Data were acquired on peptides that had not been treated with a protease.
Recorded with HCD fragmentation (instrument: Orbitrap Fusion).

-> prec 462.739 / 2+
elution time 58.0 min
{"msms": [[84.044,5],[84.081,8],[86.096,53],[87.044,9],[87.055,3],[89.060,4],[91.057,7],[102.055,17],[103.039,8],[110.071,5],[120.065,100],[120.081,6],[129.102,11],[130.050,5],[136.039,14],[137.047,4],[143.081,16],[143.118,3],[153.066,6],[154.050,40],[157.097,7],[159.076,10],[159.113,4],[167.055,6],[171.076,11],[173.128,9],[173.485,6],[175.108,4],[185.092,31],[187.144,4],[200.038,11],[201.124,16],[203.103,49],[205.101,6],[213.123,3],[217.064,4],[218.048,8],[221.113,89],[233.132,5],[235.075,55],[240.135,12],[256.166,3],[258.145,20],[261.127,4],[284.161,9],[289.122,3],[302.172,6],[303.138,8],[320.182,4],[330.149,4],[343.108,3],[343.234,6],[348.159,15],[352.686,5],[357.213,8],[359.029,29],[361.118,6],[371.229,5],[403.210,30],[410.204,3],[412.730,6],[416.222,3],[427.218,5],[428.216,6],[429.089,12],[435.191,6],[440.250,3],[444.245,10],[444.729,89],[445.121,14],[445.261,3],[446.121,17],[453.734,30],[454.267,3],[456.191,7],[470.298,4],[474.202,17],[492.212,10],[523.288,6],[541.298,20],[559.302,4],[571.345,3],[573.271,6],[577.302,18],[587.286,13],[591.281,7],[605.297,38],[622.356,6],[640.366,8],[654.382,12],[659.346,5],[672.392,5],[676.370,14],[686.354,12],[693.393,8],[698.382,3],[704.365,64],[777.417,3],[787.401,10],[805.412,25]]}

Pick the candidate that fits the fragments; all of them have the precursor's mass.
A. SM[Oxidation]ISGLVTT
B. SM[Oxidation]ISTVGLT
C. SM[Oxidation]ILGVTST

A, namely SM[Oxidation]ISGLVTT.

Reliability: 99%
Peak identities:
m/z 120.065: y1
m/z 221.113: y2
m/z 320.182: y3
m/z 235.075: b2
m/z 348.159: b3
m/z 435.191: b4
m/z 492.212: b5
m/z 605.297: b6
m/z 704.365: b7
m/z 805.412: b8
m/z 102.055: y1-H2O
m/z 203.103: y2-H2O
m/z 302.172: y3-H2O
m/z 672.392: y7-H2O
m/z 171.076: b2-CH4SO
m/z 217.064: b2-H2O
m/z 284.161: b3-CH4SO
m/z 330.149: b3-H2O
m/z 428.216: b5-CH4SO
m/z 474.202: b5-H2O
m/z 541.298: b6-CH4SO
m/z 587.286: b6-H2O
m/z 640.366: b7-CH4SO
m/z 686.354: b7-H2O
m/z 787.401: b8-H2O
m/z 577.302: a6
m/z 676.370: a7
m/z 777.417: a8
m/z 453.734: precursor-H2O++
m/z 173.128: int IS-CO
m/z 201.124: int IS
m/z 233.132: int M[Oxidation]I-CO
m/z 240.135: int ISG-H2O
m/z 258.145: int ISG
m/z 261.127: int M[Oxidation]I
m/z 357.213: int SGLV
m/z 371.229: int ISGL
m/z 86.096: immonium L/I